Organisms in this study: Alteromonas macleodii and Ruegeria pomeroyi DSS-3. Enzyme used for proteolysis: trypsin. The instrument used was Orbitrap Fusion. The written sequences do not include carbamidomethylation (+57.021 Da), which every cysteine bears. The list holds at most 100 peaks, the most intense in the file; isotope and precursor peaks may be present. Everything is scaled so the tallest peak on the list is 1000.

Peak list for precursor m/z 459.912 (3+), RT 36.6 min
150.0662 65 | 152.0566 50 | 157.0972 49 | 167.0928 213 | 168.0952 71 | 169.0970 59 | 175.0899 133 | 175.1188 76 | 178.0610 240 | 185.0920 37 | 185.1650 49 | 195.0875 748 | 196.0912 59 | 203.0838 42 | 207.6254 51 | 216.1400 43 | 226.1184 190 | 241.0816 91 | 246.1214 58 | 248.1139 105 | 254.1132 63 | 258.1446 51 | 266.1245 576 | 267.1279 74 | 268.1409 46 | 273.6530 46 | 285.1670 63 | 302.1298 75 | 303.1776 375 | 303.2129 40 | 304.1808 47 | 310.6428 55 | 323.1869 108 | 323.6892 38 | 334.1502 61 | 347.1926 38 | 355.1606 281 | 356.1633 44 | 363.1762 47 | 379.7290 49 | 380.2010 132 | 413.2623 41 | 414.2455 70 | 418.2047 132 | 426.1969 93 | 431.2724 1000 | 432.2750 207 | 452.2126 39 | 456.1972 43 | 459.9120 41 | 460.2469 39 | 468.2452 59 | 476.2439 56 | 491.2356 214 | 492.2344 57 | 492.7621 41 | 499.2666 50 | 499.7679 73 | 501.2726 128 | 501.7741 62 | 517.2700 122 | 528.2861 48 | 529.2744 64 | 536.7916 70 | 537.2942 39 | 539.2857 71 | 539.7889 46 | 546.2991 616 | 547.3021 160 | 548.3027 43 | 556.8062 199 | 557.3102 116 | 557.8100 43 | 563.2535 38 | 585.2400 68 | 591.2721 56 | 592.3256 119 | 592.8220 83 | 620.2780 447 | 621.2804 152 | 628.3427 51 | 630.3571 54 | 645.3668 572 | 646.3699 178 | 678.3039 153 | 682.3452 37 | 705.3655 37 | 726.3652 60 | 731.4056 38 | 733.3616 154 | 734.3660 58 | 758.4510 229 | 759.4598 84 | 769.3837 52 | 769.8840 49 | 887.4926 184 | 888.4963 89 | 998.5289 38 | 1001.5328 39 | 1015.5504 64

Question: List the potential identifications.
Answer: GHAPQELVDQRK, 99%

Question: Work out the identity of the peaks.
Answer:
m/z 431.27: y(3)
m/z 195.09: b(2)
m/z 546.30: y(4)
m/z 266.12: b(3)
m/z 645.37: y(5)
m/z 620.28: b(6)
m/z 355.16: PQE internal
m/z 758.45: y(6)
m/z 491.24: b(5)
m/z 167.09: a(2)
m/z 432.28: y(3) M+1
m/z 556.81: y(9) 2+
m/z 226.12: PQ internal
m/z 887.49: y(7)
m/z 646.37: y(5) M+1
m/z 547.30: y(4) M+1
m/z 733.36: b(7)
m/z 621.28: b(6) M+1
m/z 592.33: y(10) 2+
m/z 557.31: y(9) 2+ M+1
m/z 323.19: y(5) 2+
m/z 248.11: b(3)-H2O
m/z 426.20: APQE internal
m/z 888.50: y(7) M+1
m/z 759.46: y(6) M+1
m/z 592.82: y(10) 2+ M+1
m/z 302.13: b(6)-NH3 2+
m/z 267.13: b(3) M+1
m/z 499.77: y(8)-NH3 2+
m/z 168.10: a(2) M+1
m/z 414.25: y(3)-NH3
m/z 529.27: y(4)-NH3
m/z 1015.55: y(8)
m/z 285.17: QR internal
m/z 468.25: PQEL internal
m/z 169.10: AP internal
m/z 196.09: b(2) M+1
m/z 246.12: b(5) 2+
m/z 734.37: b(7) M+1
m/z 492.23: b(5) M+1
m/z 310.64: b(6) 2+
m/z 628.34: y(5)-NH3
m/z 207.63: y(3)-NH3 2+
m/z 379.73: y(6) 2+
m/z 528.29: y(4)-H2O
m/z 363.18: b(4)
m/z 273.65: y(4) 2+
m/z 356.16: PQE internal M+1
m/z 557.81: y(9) 2+ M+2
m/z 548.30: y(4) M+2
m/z 216.14: y(3) 2+
m/z 413.26: y(3)-H2O
m/z 459.91: prec 3+
m/z 303.21: y(2)
m/z 460.25: prec 3+ M+1
m/z 323.69: y(5) 2+ M+1
m/z 998.53: y(8)-NH3
m/z 705.37: a(7)

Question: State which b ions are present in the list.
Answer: b2, b3, b4, b5, b6 and b7.

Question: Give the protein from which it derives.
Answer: Multidrug resistance protein MdtA-like barrel-sandwich hybrid domain-containing protein (SPO0111, Q5LWQ4, Ruegeria pomeroyi), residues 159 to 170.

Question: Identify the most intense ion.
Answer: It is y(3) at m/z 431.2724: the last 3 residues (QRK), charge 1+.

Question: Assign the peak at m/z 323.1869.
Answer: That peak, m/z 323.1869, is y(5) 2+: the last 5 residues (VDQRK), charge 2+.